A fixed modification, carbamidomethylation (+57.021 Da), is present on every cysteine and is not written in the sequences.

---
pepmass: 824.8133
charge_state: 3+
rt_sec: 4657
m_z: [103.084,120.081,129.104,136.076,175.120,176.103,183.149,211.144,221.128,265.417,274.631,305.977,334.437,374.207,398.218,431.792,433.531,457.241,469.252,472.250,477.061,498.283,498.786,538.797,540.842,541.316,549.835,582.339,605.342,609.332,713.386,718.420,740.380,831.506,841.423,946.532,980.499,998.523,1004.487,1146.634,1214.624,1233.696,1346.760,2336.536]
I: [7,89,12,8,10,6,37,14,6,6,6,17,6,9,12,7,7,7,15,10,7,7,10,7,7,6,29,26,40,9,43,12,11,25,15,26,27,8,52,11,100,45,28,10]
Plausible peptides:
1) RVTDKVLNSIISSLDLLPYGLR	0.90
Error: +2.8 ppm
Share of listed intensity explained: 31%
Cleavages seen: 9 of 21
Observed mass: 2471.418 Da
Residues whose order the peaks leave open: R1-D4, K5-I10, S13-L14, P18-L21
Fragment assignments: y1 = 175.120, y5 = 605.342, y6 = 718.420, y7 = 831.506, y8 = 946.532, y10 = 1146.634, y11 = 1233.696, y12 = 1346.760, b4 = 472.250, b5-H2O = 582.339, b9-H2O²⁺ = 498.283, b9-NH3²⁺ = 498.786, internal LPY = 374.207, imm(Y) = 136.076

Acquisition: Derived from Homo sapiens. Conditions of this sample: run type: fraction series; material: kidney cortex biopsy, pooled; fraction: gel slice 05. Enzyme used for proteolysis: trypsin. Which instrument? Q Exactive HF.